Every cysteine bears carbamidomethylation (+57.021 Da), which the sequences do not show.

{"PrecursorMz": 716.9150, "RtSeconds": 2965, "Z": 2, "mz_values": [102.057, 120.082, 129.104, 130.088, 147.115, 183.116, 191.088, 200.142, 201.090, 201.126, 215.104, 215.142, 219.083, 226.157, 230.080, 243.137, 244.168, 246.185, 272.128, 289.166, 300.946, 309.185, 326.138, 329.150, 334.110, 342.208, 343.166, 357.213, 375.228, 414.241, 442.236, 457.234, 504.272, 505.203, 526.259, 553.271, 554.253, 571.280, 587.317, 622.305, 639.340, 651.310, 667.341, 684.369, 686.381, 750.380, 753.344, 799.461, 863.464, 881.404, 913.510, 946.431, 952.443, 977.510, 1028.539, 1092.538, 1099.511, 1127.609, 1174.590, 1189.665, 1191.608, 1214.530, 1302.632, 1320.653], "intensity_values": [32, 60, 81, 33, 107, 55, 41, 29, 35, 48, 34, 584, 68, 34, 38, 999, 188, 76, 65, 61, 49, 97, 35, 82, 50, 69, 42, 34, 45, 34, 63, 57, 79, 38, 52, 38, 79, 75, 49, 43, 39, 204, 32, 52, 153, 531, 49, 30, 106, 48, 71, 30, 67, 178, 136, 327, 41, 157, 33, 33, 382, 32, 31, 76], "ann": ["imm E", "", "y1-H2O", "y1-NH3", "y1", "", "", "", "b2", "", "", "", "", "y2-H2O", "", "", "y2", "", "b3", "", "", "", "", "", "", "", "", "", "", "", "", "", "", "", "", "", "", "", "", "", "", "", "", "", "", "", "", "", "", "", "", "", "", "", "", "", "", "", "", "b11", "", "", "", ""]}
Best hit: AEALKDYATLLPK, 0.90
Modifications: none | Formula: C66H109N15O20 | Precursor mass error: +12.6 ppm | Matched intensity: 9% | From protein: Uncharacterized methyltransferase RAK27_14270 (RAK27_14270, A0AAW9KCI7) | Taxon: Carnobacterium maltaromaticum | Order not shown by the fragments: A1-E2, L4-L11
Likely also present: IEVDNIVM(ox)EEVK [z=2] - 243.137 = b2, 246.185 = y2, 342.208 = b3, 375.228 = y3, 457.234 = b4, 504.272 = y4, 571.280 = b5, 651.310 = y5, 684.369 = b6, 750.380 = y6, 863.464 = y7, 977.510 = y8, 1092.538 = y9, 1191.608 = y10, 1320.653 = y11

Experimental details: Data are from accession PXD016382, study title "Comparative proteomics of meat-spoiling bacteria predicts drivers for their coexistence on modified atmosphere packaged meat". Recorded for this sample: material: bacterial cells; medium: meat simulation medium; time: exponential growth phase. For digestion, trypsin was used. The peptide ions were fragmented by HCD; the mass spectrometer was Q Exactive HF-X.